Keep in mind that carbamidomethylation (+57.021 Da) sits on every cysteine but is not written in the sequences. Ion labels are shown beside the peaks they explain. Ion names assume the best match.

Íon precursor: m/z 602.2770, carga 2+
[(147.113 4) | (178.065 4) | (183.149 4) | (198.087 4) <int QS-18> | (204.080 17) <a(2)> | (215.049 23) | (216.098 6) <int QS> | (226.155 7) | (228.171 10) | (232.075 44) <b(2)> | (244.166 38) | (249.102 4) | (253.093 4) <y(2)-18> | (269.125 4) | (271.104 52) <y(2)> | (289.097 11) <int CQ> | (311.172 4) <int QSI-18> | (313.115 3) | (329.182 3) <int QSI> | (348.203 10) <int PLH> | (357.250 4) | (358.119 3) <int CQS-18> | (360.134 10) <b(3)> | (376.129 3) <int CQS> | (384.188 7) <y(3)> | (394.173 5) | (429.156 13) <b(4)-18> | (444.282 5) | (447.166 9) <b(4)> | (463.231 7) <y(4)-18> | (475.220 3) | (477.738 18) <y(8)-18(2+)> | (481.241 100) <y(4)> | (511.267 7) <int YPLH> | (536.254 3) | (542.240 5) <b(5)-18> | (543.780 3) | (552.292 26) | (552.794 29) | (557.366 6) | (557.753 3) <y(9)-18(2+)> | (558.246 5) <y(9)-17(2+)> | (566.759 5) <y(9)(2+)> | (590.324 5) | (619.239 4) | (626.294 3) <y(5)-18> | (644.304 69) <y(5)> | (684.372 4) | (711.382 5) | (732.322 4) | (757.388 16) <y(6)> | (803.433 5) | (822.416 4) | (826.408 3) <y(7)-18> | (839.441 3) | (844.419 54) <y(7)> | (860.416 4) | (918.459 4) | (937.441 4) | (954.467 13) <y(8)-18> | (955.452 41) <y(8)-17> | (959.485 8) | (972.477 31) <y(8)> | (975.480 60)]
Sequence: ACQSIYPLHD, firm
Chemical formula: C52H78N14O17S | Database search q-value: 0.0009 | Measured neutral mass: 1202.539 Da | Order taken from the database: H9-D10

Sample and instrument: Species in the dataset: Homo sapiens and Mus musculus. Proteolysis: trypsin. Acquired on Orbitrap Fusion Lumos with HCD.